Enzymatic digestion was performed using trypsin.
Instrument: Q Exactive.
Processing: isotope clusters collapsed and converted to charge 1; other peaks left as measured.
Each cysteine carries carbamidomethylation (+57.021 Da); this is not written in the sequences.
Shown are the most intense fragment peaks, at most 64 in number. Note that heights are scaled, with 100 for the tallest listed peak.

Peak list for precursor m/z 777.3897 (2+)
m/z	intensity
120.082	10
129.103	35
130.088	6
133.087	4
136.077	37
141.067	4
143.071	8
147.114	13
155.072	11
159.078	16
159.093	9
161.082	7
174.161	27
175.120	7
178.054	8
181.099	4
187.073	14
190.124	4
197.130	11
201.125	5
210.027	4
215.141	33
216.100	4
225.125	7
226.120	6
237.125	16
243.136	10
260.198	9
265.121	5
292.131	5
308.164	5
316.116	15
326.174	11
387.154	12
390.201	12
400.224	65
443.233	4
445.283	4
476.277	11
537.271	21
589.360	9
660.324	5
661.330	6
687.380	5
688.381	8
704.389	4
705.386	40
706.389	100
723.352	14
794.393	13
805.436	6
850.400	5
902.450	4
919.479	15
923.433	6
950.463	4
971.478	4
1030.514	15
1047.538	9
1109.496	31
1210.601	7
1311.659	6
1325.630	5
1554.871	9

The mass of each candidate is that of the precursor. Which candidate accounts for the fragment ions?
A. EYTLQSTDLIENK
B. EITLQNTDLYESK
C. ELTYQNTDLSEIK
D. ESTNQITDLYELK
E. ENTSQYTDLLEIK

C, sequence ELTYQNTDLSEIK. Matched b and y ion counts: 4 for A, 4 for B, 12 for C, 2 for D and 2 for E.

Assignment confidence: secure
Fragment matches: y1-H2O 129.10, y1-NH3 130.09, imm(Y) 136.08, y1 147.11, a2 215.14, b2-H2O 225.13, b2 243.14, y2 260.20, b3-H2O 326.17, y4 476.28, y5 589.36, y6 704.39, y7 805.44, b7 850.40, y8-NH3 902.45, y8 919.48, y9-NH3 1030.51, y9 1047.54, y10 1210.60, y11 1311.66